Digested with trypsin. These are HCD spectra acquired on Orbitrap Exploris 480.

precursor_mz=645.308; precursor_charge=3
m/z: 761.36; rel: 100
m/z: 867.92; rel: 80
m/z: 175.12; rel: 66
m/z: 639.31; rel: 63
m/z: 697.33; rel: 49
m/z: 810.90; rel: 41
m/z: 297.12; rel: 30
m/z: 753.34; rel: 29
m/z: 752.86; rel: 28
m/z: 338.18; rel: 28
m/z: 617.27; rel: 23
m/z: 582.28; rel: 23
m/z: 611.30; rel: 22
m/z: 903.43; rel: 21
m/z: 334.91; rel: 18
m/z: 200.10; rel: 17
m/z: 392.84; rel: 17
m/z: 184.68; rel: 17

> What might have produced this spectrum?
QANVQETPRWEQEYR (0.99)

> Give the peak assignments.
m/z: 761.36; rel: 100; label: y11++
m/z: 867.92; rel: 80; label: y13++
m/z: 175.12; rel: 66; label: y1
m/z: 639.31; rel: 63; label: parent-H2O+++
m/z: 697.33; rel: 49; label: y10++
m/z: 810.90; rel: 41; label: y12++
m/z: 297.12; rel: 30; label: b3-NH3
m/z: 753.34; rel: 29; label: b7-H2O
m/z: 752.86; rel: 28; label: y11-NH3++
m/z: 338.18; rel: 28; label: y2
m/z: 617.27; rel: 23; label: ?
m/z: 582.28; rel: 23; label: y8++
m/z: 611.30; rel: 22; label: ?
m/z: 903.43; rel: 21; label: y14++
m/z: 334.91; rel: 18; label: ?
m/z: 200.10; rel: 17; label: b2
m/z: 392.84; rel: 17; label: ?
m/z: 184.68; rel: 17; label: ?

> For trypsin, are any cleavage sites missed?
n = 1; after R9.

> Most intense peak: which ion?
m/z 761.36 is y11++: the last 11 residues (QETPRWEQEYR), charge 2+.